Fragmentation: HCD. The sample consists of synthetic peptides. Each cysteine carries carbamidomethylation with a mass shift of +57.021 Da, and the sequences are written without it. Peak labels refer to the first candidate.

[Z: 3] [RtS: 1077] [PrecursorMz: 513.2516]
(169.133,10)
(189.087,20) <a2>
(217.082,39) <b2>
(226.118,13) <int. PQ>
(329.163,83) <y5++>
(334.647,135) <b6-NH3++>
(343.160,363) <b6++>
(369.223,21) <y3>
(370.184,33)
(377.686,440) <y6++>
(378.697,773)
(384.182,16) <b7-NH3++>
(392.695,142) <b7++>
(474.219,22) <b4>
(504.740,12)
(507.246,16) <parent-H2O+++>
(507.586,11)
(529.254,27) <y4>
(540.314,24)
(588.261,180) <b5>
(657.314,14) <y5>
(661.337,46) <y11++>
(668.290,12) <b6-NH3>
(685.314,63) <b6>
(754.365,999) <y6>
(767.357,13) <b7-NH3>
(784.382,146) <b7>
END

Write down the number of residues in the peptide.
13 residues long.

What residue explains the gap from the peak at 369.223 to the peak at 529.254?
The gap comes to 160.031. The residue that fits is cysteine (C) with carbamidomethylation, residue mass 160.031.

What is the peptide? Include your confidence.
* SEEKNPVPQCPPR, firm